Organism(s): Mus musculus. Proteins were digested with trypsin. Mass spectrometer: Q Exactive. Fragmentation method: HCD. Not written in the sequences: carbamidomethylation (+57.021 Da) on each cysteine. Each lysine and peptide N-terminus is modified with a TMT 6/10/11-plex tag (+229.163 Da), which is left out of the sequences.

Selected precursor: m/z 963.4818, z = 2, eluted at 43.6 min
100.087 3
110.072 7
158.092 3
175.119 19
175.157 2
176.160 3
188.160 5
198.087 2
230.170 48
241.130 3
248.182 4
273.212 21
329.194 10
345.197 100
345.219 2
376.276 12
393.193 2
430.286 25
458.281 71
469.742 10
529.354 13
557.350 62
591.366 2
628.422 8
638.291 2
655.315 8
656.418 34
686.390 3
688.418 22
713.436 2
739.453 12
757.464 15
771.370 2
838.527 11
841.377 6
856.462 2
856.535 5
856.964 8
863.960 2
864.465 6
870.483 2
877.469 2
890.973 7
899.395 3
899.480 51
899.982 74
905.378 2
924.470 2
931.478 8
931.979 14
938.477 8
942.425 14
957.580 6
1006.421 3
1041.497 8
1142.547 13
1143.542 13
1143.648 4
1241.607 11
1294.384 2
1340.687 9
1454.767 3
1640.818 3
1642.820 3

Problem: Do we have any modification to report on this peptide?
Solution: Yes, this peptide carries oxidation on M11 and oxidation on M14.

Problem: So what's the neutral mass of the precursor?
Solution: 1924.949 Da [(m/z − 1.00728) × 2].

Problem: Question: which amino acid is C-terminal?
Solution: Arginine, written R.

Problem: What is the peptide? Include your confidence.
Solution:
1. DIVVTVTGENM(ox)EAM(ox)R (confidence 0.99)

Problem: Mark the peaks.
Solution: 158.092 is y(1)-NH3; 175.119 is y(1); 230.170 is cleaved tag; 329.194 is y(3)-CH4SO; 345.197 is b(1); 393.193 is y(3); 430.286 is a(2); 458.281 is b(2); 529.354 is a(3); 557.350 is b(3); 628.422 is a(4); 656.418 is b(4); 739.453 is b(5)-H2O; 757.464 is b(5); 838.527 is b(6)-H2O; 856.535 is b(6); 905.378 is y(8)-CH4SO; 931.478 is precursor-CH4SO++; 931.979 is precursor-CH4SO++ iso1; 957.580 is b(7); 1006.421 is y(9)-CH4SO; 1143.648 is b(9)

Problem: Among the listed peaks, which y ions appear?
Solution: y1 and y3.